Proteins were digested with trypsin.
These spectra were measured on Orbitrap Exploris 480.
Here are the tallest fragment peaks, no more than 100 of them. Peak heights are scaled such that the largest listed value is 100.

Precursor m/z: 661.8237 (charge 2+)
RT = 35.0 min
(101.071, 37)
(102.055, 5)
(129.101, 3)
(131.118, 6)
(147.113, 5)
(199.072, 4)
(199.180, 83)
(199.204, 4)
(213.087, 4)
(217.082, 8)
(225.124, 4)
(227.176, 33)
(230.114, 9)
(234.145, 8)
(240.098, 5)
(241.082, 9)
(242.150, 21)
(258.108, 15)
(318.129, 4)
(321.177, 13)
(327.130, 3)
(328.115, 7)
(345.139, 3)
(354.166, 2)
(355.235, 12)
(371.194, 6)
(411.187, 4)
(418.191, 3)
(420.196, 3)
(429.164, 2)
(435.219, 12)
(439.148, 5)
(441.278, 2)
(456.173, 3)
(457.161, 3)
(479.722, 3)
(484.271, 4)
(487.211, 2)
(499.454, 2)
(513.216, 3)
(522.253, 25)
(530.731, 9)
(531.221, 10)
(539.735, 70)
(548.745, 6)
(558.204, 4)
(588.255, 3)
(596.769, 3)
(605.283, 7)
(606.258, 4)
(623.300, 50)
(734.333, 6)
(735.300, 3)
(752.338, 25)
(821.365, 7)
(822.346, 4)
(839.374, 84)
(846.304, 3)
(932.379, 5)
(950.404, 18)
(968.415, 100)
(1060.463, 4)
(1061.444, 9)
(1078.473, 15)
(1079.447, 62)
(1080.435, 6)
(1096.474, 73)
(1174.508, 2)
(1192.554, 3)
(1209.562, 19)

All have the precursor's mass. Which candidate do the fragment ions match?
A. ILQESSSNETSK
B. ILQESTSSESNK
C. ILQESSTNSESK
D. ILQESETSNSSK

Result: D, ILQESETSNSSK. The counts of b and y ions that match are 13 for A, 12 for B, 13 for C and 17 for D.

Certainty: very strong, 99%
Fragment ions:
147.113: y1
234.145: y2
321.177: y3
435.219: y4
522.253: y5
623.300: y6
752.338: y7
839.374: y8
420.196: y8^2
968.415: y9
1096.474: y10
548.745: y10^2
1209.562: y11
605.283: y11^2
227.176: b2
355.235: b3
484.271: b4
129.101: y1-18
418.191: y4-17
734.333: y7-18
821.365: y8-18
822.346: y8-17
411.187: y8-18^2
950.404: y9-18
1078.473: y10-18
1079.447: y10-17
539.735: y10-18^2
596.769: y11-17^2
199.180: a2
199.072: int ES-18
217.082: int ES
230.114: int QE-28
240.098: int QE-18
242.150: int LQ
258.108: int QE
318.129: int SET
327.130: int QES-18
345.139: int QES
371.194: int LQE
101.071: immonium Q
102.055: immonium E